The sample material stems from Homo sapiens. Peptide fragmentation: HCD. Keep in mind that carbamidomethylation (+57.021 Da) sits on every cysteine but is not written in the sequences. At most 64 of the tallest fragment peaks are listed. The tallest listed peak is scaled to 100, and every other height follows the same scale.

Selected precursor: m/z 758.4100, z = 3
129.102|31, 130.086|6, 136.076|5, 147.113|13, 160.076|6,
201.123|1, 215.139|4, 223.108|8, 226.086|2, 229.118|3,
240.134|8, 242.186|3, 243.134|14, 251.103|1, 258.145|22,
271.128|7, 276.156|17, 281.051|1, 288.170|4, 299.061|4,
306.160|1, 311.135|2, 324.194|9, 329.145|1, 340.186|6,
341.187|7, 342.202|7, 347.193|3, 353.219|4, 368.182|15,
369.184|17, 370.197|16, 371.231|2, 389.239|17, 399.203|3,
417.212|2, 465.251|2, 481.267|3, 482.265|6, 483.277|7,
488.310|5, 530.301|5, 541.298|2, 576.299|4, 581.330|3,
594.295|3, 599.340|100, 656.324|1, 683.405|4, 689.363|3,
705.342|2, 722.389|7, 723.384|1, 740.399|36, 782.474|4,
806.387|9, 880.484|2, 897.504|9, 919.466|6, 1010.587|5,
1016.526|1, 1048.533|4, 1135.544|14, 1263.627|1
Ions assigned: 129.10 is y1-H2O, 130.09 is y1-NH3, 147.11 is y1, 242.19 is b2, 258.15 is y2-H2O, 276.16 is y2, 311.14 is int EAQ-H2O, 329.15 is int EAQ, 342.20 is b6++, 347.19 is y3, 353.22 is b3-H2O, 371.23 is b3, 576.30 is y5, 683.41 is b6, 705.34 is y6, 782.47 is b7, 806.39 is y7, 880.48 is b8-NH3, 897.50 is b8, 919.47 is y8, 1010.59 is b9, 1016.53 is y18++, 1135.54 is y10, 1263.63 is y11
Putative peptide: KLEAQLVDLKSELTETQAEK
Certainty: 0.99
Not ruled out: nothing close
PTMs: none
Chemical formula: C98H169N25O36
Share of listed intensity explained: 33%
Bonds covered: 14 of 19
Neutral mass: 2272.208 Da